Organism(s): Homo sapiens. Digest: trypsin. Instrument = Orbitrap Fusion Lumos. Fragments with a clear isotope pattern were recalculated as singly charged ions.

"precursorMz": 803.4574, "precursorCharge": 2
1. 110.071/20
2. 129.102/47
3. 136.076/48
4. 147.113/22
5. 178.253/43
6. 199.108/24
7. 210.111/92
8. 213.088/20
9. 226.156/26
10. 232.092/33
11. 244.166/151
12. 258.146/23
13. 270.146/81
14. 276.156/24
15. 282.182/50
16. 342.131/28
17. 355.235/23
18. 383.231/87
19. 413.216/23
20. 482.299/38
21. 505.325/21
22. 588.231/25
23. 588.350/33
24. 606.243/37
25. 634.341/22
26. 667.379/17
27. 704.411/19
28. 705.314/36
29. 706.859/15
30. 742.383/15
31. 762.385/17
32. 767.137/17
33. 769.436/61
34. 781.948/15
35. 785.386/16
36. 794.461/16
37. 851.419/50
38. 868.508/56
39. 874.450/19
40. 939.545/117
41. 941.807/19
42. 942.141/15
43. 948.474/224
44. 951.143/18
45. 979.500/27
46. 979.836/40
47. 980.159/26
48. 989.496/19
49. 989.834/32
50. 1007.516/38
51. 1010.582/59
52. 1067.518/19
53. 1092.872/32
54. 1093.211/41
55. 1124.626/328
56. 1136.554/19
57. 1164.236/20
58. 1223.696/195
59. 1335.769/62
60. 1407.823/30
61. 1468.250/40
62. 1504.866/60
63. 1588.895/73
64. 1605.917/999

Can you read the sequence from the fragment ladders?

Taking the precursor at m/z 803.4574 with its charge of 2+, we get a neutral mass of 1604.900 Da.

In the y series, reading runs from the C-terminus and begins at water plus a proton (19.018):
y 282.182: +263.164 = an unassigned stretch
y 505.325: +223.143 = an unassigned stretch
y 769.436: +264.111 = tentatively T + Y, order unknown
y 868.508: +99.072 = V
y 939.545: +71.037 = A
y 1010.582: +71.037 = A
y 1124.626: +114.044 = N
y 1223.696: +99.070 = V
y 1407.823: +184.127 = tentatively A + L/I, order unknown
y 1504.866: +97.043 = P
Intact peptide (MH+) less the final y ion: 101.04 = T

Reading the b ions from the N-terminus, with a proton (1.007) as the start:
b2 199.108: +198.101 = tentatively P + T, order unknown
b3 270.146: +71.038 = A
b4 383.231: +113.085 = L/I
b5 482.299: +99.068 = V
b7 667.379: +185.080 = tentatively A + N, or G + Q, order unknown

Putting the steps together: TPALVNAAV[264.111][223.143][263.164]. This is not a full sequence. Any L could be I.

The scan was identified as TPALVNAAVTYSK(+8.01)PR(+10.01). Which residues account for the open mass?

264.111: TY, 264.111 by calculation
223.143: SK(+8.01), 223.141 by calculation
263.164: PR(+10.01), 263.162 by calculation
Peptide mass: 1604.901 Da (calculated).

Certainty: 0.99
Fragment annotation: 136.076 -> immonium Y | 199.108 -> b2 | 270.146 -> b3 | 282.182 -> y2 | 355.235 -> a4 | 383.231 -> b4 | 482.299 -> b5 | 505.325 -> y4 | 667.379 -> b7 | 704.411 -> y13^2 | 769.436 -> y6 | 794.461 -> p-H2O^2 | 868.508 -> y7 | 939.545 -> y8 | 1010.582 -> y9 | 1124.626 -> y10 | 1223.696 -> y11 | 1407.823 -> y13 | 1504.866 -> y14 | 1605.917 -> p